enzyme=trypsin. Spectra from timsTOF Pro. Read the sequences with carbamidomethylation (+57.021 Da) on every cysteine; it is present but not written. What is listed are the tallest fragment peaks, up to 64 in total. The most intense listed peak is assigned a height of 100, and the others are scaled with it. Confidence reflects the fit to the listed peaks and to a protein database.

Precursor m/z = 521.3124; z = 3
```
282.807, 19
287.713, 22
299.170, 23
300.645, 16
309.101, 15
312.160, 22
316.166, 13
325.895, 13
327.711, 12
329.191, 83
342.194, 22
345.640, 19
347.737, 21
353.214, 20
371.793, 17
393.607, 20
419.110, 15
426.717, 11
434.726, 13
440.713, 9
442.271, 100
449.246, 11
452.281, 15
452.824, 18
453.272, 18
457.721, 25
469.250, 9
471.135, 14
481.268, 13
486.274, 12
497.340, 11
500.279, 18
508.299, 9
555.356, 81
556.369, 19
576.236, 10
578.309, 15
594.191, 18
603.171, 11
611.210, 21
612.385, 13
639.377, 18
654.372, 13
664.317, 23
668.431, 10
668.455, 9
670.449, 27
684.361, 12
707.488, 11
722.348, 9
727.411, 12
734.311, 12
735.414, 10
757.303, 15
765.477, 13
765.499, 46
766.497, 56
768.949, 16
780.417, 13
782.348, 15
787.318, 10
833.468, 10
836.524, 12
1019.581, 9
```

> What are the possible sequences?
1. LQGLLNSAPLLLPGR, probability 0.99

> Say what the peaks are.
b3 = 299.170; y3-NH3 = 312.160; y3 = 329.191; y4 = 442.271; y9-H2O++ = 453.272; b5-NH3 = 508.299; y5 = 555.356; b6 = 639.377; y6 = 668.455; y7 = 765.499; b8-NH3 = 780.417; y8 = 836.524; y10-H2O = 1019.581

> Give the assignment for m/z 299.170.
Ion b3 is the peak at m/z 299.170: the first 3 residues (LQG), charge 1+.